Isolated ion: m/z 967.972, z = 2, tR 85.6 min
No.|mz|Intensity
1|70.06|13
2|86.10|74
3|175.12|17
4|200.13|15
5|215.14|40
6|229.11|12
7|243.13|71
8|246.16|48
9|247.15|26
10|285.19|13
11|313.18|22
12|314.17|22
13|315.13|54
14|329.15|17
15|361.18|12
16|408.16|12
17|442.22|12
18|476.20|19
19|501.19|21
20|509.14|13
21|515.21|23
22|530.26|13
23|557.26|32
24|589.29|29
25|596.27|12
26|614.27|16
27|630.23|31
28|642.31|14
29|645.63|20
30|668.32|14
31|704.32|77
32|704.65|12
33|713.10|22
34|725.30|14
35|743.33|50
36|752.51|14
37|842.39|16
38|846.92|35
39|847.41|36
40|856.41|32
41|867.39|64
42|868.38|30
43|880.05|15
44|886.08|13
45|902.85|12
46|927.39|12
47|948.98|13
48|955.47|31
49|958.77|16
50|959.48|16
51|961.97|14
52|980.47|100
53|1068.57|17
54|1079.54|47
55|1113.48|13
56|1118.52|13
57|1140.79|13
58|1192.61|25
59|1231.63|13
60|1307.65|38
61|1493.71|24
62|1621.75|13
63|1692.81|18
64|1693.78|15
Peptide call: IEAGADADLVLYDLDDAR
Assignment confidence: 0.99
PTMs: none
Explained intensity: 65%
From protein: Dihydroorotase (pyrC, I3R5S7)
Location: 362-379
Organism: Haloferax mediterranei
Fragment assignments:
* 175.12 = y1
* 246.16 = y2
* 361.18 = y3
* 476.20 = y4
* 589.29 = y5
* 704.32 = y6
* 867.39 = y7
* 980.47 = y8
* 1079.54 = y9
* 1192.61 = y10
* 1307.65 = y11
* 1493.71 = y13
* 1621.75 = y15
* 1692.81 = y16
* 846.92 = y16^2
* 243.13 = b2
* 314.17 = b3
* 442.22 = b5
* 557.26 = b6
* 743.33 = b8
* 856.41 = b9
* 955.47 = b10
* 1068.57 = b11
* 1231.63 = b12
* 725.30 = b8-18
* 215.14 = a2
* 959.48 = prec-17^2
* 315.13 = int(AGAD)
* 329.15 = int(EAGA)
* 86.10 = immonium L/I

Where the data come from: Sample: Haloferax mediterranei ATCC 33500. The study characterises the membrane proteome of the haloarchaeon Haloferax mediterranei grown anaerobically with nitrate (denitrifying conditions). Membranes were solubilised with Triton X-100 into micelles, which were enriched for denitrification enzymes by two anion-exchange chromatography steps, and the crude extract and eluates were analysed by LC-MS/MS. Sample conditions: strain: R-4 (ATCC 33500); material: membrane fraction (detergent micelles); genotype: wild type; treatment: anaerobic with 50 mM nitrate (denitrifying); time: 6 days anaerobic incubation; medium: 20% salt water with 0.5% yeast extract; extract: Triton X-100 solubilised membrane proteins; method: reversed-phase peptide LC, positive ESI QTOF, Auto MS/MS. The peptides come from proteins digested with trypsin. Precursor fragmentation: CID.